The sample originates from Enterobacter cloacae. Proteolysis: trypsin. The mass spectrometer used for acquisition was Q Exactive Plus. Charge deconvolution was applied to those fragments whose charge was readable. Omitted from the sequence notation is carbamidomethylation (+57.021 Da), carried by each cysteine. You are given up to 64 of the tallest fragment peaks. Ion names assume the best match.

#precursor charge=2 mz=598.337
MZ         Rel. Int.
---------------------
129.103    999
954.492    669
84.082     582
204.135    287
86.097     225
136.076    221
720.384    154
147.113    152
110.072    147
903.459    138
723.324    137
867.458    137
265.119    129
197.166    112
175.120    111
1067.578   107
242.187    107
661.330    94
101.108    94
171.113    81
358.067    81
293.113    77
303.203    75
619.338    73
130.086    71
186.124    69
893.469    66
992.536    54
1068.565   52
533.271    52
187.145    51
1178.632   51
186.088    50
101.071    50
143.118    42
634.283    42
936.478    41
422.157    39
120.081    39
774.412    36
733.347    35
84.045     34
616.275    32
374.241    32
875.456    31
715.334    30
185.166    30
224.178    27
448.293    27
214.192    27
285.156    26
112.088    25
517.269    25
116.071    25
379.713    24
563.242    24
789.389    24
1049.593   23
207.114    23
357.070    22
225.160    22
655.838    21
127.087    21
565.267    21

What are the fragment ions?
y1 +K 147.113, y2 +G 204.135, y3 +V 303.203, y4 +A 374.241, y7 +GST 619.338, y8 +T 720.384, y9 +F 867.458, y10 +S 954.492, y11 +I 1067.578, b2 +KI 242.187, b9 893.469, b10 +V 992.536, y1-H2O 129.103, y1-NH3 130.086, y2-H2O 186.124, y10-H2O 936.478, b2-H2O 224.178, b2-NH3 225.160, b9-H2O 875.456, a1 101.108, a2 214.192, K-NH3 immonium 84.082, L/I immonium 86.097, F immonium 120.081

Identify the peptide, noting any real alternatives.
KISFTGSTAVGK (confidence 0.99)

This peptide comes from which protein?
NAD-dependent succinate-semialdehyde dehydrogenase (HWQ14_07460, A0A7H8UCF3), residues 229 to 240; it is shared, with other genes numbering 2.

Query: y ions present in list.
y1, y2, y3, y4, y7, y8, y9, y10 and y11.

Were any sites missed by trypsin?
1, C-terminal to K1.